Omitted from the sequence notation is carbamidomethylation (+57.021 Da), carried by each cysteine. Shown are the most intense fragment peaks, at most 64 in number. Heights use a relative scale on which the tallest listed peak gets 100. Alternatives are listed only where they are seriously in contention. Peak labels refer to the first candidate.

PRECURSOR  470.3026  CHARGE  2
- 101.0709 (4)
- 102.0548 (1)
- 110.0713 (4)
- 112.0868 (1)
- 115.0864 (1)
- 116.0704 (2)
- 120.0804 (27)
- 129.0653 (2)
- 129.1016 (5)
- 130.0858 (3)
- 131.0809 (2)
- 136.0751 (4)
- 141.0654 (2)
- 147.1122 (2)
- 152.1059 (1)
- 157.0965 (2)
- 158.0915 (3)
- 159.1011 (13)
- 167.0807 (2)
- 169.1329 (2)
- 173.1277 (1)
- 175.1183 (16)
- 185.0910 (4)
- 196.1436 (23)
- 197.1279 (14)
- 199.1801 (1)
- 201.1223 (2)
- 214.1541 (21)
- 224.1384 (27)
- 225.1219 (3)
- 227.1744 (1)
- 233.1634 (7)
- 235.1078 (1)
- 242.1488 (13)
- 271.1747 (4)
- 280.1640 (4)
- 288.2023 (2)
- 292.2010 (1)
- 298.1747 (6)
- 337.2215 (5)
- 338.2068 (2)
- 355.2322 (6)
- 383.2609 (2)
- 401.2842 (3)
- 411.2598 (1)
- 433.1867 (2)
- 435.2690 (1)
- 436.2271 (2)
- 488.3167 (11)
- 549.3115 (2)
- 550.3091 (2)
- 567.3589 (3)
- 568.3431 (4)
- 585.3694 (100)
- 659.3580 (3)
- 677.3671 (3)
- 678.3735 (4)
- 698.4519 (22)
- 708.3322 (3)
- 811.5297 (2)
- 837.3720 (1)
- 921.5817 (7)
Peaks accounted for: nothing assigned
Possible sequences: no confident match
Precursor neutral mass: 938.591 Da

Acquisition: Taxonomy: Saccharomycopsis capsularis. Sample conditions: strain: Y-17639; genotype: wild type; material: cells; medium: YM agar; time: 24 days; condition: sporulation. The peptides come from proteins digested with trypsin. Source instrument: Q Exactive. Fragments with a clear isotope pattern were recalculated as singly charged ions.